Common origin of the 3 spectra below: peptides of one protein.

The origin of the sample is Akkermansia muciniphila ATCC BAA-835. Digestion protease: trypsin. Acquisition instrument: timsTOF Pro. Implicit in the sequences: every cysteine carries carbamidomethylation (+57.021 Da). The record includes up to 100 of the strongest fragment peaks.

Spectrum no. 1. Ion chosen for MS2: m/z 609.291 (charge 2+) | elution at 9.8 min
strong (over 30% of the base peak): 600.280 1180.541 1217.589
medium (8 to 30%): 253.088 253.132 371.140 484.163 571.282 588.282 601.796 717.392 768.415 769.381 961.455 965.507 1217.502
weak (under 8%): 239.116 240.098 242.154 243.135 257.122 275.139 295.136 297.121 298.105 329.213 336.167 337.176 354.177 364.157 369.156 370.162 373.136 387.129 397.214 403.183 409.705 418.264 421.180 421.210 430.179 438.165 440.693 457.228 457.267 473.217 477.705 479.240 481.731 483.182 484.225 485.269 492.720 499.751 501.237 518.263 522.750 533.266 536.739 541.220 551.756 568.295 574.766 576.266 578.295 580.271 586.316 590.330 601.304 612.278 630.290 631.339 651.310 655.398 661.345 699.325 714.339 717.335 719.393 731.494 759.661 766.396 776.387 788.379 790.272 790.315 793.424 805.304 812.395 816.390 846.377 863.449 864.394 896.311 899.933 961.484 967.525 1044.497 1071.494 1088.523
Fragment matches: 239.116 b(2)-H2O+; 240.098 b(2)-NH3+; 253.132 y(2)+; 257.122 b(2)+; 336.167 y(3)-H2O+; 354.177 y(3)+; 371.140 b(3)-NH3+; 473.217 y(4)-H2O+; 484.225 b(4)-NH3+; 522.750 b(9)-H2O++; 536.739 y(9)-NH3++; 588.282 y(5)+; 600.280 parent-H2O++; 612.278 b(5)-H2O+; 630.290 b(5)+; 699.325 y(6)-H2O+; 717.335 y(6)+; 812.395 y(7)-H2O+; 846.377 b(7)-H2O+; 864.394 b(7)+; 961.455 y(8)+; 1044.497 b(9)-H2O+; 1071.494 y(9)-H2O+
Assignment: QQMLEPHTPH [0.99]

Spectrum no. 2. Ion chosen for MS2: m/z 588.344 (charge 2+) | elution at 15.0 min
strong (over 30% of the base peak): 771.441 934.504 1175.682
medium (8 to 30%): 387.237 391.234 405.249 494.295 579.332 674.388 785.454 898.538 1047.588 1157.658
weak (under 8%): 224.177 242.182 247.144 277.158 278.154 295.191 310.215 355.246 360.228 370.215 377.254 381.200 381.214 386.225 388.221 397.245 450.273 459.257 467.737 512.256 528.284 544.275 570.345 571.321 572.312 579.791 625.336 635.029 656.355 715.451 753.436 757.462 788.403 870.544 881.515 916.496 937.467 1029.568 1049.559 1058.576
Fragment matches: 224.177 b(2)-H2O+; 278.154 y(2)+; 377.254 a(3)+; 381.214 int(PSPV); 386.225 y(7)++; 387.237 b(3)-H2O+; 388.221 b(3)-NH3+; 391.234 y(3)+; 397.245 int(SPVL); 405.249 b(3)+; 494.295 int(PSPVL); 571.321 b(5)-H2O+; 572.312 b(5)-NH3+; 625.336 int(PSPVLM); 674.388 y(6)+; 753.436 y(7)-H2O+; 757.462 a(7)+; 771.441 y(7)+; 785.454 b(7)+; 870.544 a(8)+; 881.515 b(8)-NH3+; 898.538 b(8)+; 916.496 y(8)-H2O+; 934.504 y(8)+; 1029.568 b(9)+; 1047.588 y(9)+; 1175.682 parent+
Assignment: KLYPSPVLMK [0.99]

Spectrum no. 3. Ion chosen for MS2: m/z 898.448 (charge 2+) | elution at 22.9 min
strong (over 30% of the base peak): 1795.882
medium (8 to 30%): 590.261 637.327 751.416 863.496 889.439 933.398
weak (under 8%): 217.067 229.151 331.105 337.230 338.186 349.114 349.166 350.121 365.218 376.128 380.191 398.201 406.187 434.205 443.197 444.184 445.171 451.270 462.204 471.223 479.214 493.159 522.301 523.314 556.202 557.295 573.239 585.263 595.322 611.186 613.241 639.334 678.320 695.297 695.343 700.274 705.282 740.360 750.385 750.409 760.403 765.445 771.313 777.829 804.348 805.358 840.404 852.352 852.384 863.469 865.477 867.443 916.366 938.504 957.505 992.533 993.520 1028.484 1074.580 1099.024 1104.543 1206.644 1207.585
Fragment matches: 331.105 b(3)-H2O+; 338.186 y(2)+; 349.114 b(3)+; 398.201 b(4)-CH4SO+; 434.205 a(4)+; 444.184 b(4)-H2O+; 445.171 b(4)-NH3+; 451.270 y(3)+; 462.204 b(4)+; 522.301 y(4)+; 573.239 b(5)-NH3+; 590.261 b(5)+; 637.327 y(5)+; 705.282 b(6)+; 740.360 b(7)-CH4SO+; 750.409 y(6)+; 804.348 b(7)+; 863.496 y(7)+; 889.439 parent-H2O++; 916.366 b(8)-NH3+; 933.398 b(8)+; 992.533 y(8)+; 1028.484 b(9)-H2O+; 1074.580 y(9)-NH3+; 1206.644 y(10)+; 1795.882 parent+
Assignment: M(ox)NSLQDVEIIDALYR [0.99]

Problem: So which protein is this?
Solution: Polyphosphate kinase (ppk, B2UQN5).

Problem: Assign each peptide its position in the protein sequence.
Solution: KLYPSPVLMK (494-503), MNSLQDVEIIDALYR (529-543), QQMLEPHTPH (686-695).

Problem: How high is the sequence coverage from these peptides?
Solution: 35 of 695 residues covered (5%).